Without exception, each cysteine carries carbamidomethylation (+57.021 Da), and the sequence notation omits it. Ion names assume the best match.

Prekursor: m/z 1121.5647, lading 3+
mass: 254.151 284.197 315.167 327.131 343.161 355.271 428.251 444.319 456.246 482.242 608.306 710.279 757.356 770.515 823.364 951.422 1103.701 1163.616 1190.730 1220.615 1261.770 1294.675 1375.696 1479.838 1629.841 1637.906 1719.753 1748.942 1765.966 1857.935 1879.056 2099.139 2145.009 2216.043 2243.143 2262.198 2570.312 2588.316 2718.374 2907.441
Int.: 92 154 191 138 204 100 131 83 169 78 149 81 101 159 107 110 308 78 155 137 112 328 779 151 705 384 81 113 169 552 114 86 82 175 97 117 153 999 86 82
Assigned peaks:
y4	444.319
y8	770.515
y11	1103.701
y12	1190.730
y13	1261.770
y15	1479.838
y17	1637.906
y18	1765.966
y19	1879.056
y21	2099.139
y22	2262.198
y26	2588.316
y26++	1294.675
y29	2907.441
b4	343.161
b5	456.246
y3-H2O	355.271
y18-NH3	1748.942
y26-H2O	2570.312
b8-H2O	757.356
a4	315.167
a5	428.251
GIL internal	284.197
PGGD internal	327.131
Plausible peptides: {"N[+0.9840]GGILSTMPGGDYGYLQGTSMASPHVAGVVALLK": 0.80}
Observed mass: 3361.672 Da

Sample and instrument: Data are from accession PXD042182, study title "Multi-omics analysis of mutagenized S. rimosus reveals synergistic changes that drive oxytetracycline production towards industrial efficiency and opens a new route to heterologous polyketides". Organism: Streptomyces rimosus subsp. rimosus. Protease for the digest: trypsin. For these measurements the instrument was Q Exactive HF. Fragment peaks have been charge-reduced to 1+ wherever their charge could be determined.